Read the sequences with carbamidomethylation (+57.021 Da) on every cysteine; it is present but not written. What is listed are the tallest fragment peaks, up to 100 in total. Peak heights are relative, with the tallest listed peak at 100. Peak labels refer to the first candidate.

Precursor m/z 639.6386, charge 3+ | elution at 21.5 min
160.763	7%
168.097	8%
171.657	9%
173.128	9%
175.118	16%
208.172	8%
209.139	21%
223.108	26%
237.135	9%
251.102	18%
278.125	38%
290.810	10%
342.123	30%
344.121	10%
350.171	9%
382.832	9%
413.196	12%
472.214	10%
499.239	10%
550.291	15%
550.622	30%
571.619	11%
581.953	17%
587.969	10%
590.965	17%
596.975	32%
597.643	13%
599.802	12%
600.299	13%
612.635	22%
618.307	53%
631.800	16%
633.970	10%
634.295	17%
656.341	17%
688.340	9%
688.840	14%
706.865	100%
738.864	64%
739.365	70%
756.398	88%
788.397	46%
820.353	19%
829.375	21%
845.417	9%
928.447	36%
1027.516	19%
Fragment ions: 175.118: y1, 631.800: y10²⁺, 688.340: y11²⁺, 738.864: y12²⁺, 788.397: y13²⁺, 571.619: y14³⁺, 342.123: b3, 499.239: b9²⁺, 599.802: y10-CH4SO²⁺, 656.341: y11-CH4SO²⁺, 706.865: y12-CH4SO²⁺, 756.398: y13-CH4SO²⁺, 278.125: b3-CH4SO, 618.307: precursor-CH4SO³⁺, 633.970: precursor-NH3³⁺, 600.299: y10-CH4SO²⁺+i, 688.840: y11²⁺+i, 739.365: y12²⁺+i
Possible identities: {"M[+15.9949]GHVTIVNENM[+15.9949]QEARR": "very likely, 90%"}
PTMs: oxidation on M1 and oxidation on M11 | Elemental formula: C76H129N27O27S2 | Monoisotopic mass: 1915.8993 Da | Precursor mass error: -2.8 ppm | Intensity explained: 58% | Protein match: N5-carboxyaminoimidazole ribonucleotide synthase (purK, A5FMW2) | Location: 355-370 | Order not shown by the fragments: M1-G2, V7-E9, N10-R15

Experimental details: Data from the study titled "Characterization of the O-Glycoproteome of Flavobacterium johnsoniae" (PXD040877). organism=Flavobacterium johnsoniae UW101. Sample details: strain: UW101; extract: SDS-PAGE gel bands, trypsin digest. enzyme=trypsin. Note that the instrument was Orbitrap Fusion Lumos.